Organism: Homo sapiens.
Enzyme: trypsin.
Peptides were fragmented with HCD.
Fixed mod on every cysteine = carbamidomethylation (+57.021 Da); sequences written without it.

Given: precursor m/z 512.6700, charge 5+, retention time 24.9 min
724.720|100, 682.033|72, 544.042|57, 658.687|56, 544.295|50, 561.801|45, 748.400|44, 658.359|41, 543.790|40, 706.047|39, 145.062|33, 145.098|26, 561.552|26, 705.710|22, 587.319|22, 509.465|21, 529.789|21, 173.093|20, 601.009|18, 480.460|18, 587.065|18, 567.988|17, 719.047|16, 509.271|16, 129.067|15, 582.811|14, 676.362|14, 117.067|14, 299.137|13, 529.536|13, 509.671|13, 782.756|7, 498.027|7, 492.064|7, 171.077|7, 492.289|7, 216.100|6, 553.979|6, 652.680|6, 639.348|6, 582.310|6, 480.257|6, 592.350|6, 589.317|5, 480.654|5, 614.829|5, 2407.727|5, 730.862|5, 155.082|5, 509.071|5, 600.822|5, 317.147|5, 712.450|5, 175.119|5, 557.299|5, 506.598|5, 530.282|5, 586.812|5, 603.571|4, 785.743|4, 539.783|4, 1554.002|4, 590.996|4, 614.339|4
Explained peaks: 175.119 -> y1 +R | 712.450 -> y6 | 492.289 -> y8++ +RD | 506.598 -> y13+++ | 639.348 -> y17+++ | 658.359 -> y18+++ +G | 682.033 -> y19+++ +A | 705.710 -> y20+++ +A | 724.720 -> y21+++ +G | 748.400 -> y22+++ +A | 145.062 -> b2 +SG | 216.100 -> b3 +A | 317.147 -> b4 +T | 299.137 -> b4-H2O | 117.067 -> a2 | 509.071 -> precursor-H2O^5 | 706.047 -> y20+++ isotope
Best hit: SGATAGAAGGRGKGAYQDRDKPAQIR
Confidence: 90%
Next best: -
Mods: none
Share of listed intensity explained: 38%
Bonds covered: 12 of 25
Protein: T-complex protein 1 subunit delta (CCT4, P50991)
Protein's organism: Homo sapiens